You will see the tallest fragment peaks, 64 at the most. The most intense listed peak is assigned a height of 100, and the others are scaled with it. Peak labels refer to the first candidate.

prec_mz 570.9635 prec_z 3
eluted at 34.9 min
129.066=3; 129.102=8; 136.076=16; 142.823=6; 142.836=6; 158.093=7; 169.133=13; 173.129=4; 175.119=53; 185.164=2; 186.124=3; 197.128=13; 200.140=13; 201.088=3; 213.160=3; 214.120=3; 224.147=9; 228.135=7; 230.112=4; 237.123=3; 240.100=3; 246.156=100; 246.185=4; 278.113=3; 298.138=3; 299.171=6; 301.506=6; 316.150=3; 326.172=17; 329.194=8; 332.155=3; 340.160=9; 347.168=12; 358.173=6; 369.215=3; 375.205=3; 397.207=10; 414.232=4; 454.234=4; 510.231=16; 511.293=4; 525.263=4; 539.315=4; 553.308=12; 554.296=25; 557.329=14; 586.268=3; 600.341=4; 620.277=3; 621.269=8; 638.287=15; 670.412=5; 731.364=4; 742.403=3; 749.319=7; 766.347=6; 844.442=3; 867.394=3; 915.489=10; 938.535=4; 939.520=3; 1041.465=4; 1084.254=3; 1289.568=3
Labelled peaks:
m/z 175.119: y1 +R
m/z 347.168: y3 +GD
m/z 510.231: y4 +Y
m/z 638.287: y5 +Q
m/z 766.347: y6 +Q
m/z 867.394: y7 +T
m/z 1041.465: y9 +SS
m/z 557.329: b5
m/z 670.412: b6 +I
m/z 158.093: y1-NH3
m/z 620.277: y5-H2O
m/z 749.319: y6-NH3
m/z 539.315: b5-H2O
m/z 414.232: b8-NH3²⁺
m/z 298.138: internal-IDS-H2O
m/z 316.150: internal-IDS
m/z 340.160: internal-TQQ-H2O
m/z 358.173: internal-TQQ
m/z 136.076: imm. Y
Plausible peptides:
1. KIDSLISSTQQYGDR: 99%
Mods: none; Molecular formula: C72H119N21O27; Share of listed intensity explained: 34%; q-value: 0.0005

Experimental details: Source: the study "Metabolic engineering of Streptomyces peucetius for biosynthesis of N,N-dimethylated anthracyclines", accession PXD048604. The material is from Streptomyces peucetius subsp. caesius. The digestion used trypsin. The fragmentation method was HCD, and the measurements were made on Q Exactive HF.